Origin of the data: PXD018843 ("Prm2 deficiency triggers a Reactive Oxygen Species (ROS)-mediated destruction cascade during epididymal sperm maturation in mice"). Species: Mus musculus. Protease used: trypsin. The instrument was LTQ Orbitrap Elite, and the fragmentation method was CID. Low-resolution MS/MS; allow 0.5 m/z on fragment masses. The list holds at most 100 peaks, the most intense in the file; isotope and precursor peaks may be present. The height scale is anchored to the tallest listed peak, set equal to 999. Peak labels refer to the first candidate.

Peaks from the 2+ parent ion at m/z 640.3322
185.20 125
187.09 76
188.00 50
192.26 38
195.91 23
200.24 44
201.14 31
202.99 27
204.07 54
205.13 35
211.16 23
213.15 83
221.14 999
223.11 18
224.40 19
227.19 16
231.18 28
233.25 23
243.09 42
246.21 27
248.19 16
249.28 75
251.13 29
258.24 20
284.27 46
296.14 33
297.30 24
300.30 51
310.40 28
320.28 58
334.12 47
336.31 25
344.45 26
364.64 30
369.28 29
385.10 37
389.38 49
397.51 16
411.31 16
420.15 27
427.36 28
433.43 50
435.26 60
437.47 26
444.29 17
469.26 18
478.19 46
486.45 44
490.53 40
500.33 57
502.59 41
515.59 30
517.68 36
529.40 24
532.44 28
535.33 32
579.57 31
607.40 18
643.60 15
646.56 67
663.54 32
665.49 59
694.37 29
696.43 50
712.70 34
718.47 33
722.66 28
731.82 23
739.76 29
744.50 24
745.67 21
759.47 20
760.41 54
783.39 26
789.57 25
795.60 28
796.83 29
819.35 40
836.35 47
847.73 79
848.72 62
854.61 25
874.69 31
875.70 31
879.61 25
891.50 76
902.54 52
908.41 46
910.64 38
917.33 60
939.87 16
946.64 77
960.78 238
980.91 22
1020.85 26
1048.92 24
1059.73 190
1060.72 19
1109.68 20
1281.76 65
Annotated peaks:
185.20 → b2
221.14 → y2
320.28 → y3
411.31 → b4
433.43 → y4
532.44 → y5
960.78 → b9
1059.73 → b10
1060.72 → b10 iso1
Putative IDs:
1. IAPEEHAVLVSD | 95%
Modified residues: none | Formula: C56H90N14O20 | Calculated mass: 1278.6456 Da | Mass error: +3.3 ppm | Intensity explained: 34% | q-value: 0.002 | Specificity: one end was not made by the enzyme